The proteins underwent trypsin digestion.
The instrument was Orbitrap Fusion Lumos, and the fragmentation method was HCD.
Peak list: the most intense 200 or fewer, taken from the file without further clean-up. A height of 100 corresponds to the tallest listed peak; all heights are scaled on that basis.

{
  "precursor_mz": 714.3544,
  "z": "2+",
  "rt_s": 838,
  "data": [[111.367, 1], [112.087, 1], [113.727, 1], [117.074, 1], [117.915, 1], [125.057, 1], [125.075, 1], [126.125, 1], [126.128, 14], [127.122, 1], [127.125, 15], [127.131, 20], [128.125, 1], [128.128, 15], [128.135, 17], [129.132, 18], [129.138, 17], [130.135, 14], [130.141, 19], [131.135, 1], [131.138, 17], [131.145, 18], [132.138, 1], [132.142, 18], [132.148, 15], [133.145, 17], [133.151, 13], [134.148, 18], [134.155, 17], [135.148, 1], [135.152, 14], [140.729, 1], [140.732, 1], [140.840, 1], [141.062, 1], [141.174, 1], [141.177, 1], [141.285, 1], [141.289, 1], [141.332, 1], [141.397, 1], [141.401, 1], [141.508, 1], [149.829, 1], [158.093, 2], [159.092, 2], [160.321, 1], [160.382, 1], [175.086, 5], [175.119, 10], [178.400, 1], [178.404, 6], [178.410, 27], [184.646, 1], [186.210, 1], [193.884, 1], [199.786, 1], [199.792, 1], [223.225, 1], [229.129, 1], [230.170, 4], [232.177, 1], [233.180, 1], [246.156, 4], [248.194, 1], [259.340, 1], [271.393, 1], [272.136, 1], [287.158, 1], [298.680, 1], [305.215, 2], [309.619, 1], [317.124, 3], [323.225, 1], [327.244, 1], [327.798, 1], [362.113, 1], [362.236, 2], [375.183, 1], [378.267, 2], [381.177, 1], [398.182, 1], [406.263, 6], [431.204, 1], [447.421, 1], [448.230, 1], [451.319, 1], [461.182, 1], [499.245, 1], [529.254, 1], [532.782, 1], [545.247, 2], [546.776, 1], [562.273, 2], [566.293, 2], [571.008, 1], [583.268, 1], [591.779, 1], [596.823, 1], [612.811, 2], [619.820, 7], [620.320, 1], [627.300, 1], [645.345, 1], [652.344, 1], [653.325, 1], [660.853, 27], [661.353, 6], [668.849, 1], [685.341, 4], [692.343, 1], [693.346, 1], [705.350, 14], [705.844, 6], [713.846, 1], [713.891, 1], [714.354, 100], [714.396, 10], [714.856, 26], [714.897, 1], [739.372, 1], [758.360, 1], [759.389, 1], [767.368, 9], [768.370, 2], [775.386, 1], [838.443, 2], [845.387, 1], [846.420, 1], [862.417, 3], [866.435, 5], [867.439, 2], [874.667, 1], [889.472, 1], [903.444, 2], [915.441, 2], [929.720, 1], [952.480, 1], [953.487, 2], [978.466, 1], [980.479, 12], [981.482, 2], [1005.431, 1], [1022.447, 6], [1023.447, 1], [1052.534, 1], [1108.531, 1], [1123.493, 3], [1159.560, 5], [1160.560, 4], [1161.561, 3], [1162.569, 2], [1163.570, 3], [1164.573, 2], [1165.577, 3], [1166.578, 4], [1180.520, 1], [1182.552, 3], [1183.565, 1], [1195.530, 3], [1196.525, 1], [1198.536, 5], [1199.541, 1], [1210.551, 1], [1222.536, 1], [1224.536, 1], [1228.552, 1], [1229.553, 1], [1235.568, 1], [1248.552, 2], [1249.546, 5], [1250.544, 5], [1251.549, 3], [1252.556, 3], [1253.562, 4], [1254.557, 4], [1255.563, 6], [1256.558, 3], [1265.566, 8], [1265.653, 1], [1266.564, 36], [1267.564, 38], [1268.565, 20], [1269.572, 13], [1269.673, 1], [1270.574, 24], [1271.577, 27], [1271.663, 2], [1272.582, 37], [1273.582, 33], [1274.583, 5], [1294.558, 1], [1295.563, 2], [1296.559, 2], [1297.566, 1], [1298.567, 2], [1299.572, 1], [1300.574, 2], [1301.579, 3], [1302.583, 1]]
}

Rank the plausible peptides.
[TMTpro]-TC[Carbamidomethyl]SNVNW[Oxidation]AR 90%

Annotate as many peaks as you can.
precursor²⁺ = 714.354, precursor²⁺+i = 714.856, reporter = 127.131, reporter = 130.141, reporter = 131.145, reporter = 134.148, reporter = 132.142, reporter = 129.132, reporter = 133.145, reporter = 134.155, reporter = 128.135, reporter = 129.138, reporter = 131.138, reporter = 128.128, reporter = 127.125, reporter = 132.148, reporter = 126.128, precursor-H2O²⁺ = 705.350, reporter = 130.135, reporter = 135.152, reporter = 133.151, b6 = 980.479, y1 = 175.119, b4 = 767.368, y8 = 1022.447, b1 = 406.263, b5 = 866.435, y2 = 246.156, b7 = 1182.552, y7 = 862.417, y4-NH3 = 545.247, a1 = 378.267, b2 = 566.293, a5 = 838.443, b4+i = 768.370, b6+i = 981.482, y4 = 562.273, b5+i = 867.439, imm. W = 159.092, whole tag = 305.215, y1-NH3 = 158.093, b3 = 653.325, y3 = 448.230, y6 = 775.386, a4 = 739.372, y2-NH3 = 229.129, y8+i = 1023.447, a6 = 952.480, y3-NH3 = 431.204, reporter = 132.138, reporter = 126.125, reporter = 128.125, b7+i = 1183.565, y6-NH3 = 758.360, reporter = 127.122, y7-NH3 = 845.387, reporter = 135.148, reporter = 131.135, imm. R-NH3 = 112.087

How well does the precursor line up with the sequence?
We calculate m/z 714.3547, so the error is -0.4 ppm.